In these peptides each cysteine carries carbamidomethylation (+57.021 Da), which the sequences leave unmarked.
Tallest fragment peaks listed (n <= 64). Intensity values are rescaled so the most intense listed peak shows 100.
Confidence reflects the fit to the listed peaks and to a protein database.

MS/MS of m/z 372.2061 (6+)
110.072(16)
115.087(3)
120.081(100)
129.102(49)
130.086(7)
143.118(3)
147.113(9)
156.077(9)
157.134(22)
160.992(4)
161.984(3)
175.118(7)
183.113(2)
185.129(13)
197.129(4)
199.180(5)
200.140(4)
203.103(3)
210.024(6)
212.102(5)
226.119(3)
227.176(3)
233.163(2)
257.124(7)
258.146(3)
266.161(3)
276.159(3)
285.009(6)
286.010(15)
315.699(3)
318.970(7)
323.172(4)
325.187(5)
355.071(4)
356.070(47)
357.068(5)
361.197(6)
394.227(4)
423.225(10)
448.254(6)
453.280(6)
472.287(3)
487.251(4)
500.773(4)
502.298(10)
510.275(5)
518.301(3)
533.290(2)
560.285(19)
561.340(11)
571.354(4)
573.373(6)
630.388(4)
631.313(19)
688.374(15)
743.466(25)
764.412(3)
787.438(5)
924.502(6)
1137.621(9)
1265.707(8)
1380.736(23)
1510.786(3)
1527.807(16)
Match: TKPNLFFDKNVHVHKFEK
Certainty: near certain
Mods: none; Formula: C105H158N28O26; Calculated mass: 2227.1902 Da; Error: +1.2 ppm; Share of listed intensity explained: 47%; Bond coverage: 10 of 17; Observed mass: 2227.193 Da; Stretches of unproven order: T1-F6, N10-V11, H14-K15
Interpreted peaks: 110.072 -> immonium H; 120.081 -> immonium F; 129.102 -> y1-H2O; 130.086 -> y1-NH3; 147.113 -> y1; 258.146 -> y2-H2O; 276.159 -> y2; 325.187 -> int. PNL; 394.227 -> y6^2; 423.225 -> y3; 453.280 -> int. KPNL; 688.374 -> y5; 764.412 -> y12^2; 787.438 -> y6; 924.502 -> y7; 1137.621 -> y9; 1265.707 -> y10; 1380.736 -> y11; 1510.786 -> y12-NH3; 1527.807 -> y12

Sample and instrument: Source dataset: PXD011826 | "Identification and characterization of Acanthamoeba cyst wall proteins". The sample was sourced from Acanthamoeba castellanii str. Neff. The sample: strain: Neff; material: purified mature cyst walls. Protein digestion was performed with trypsin.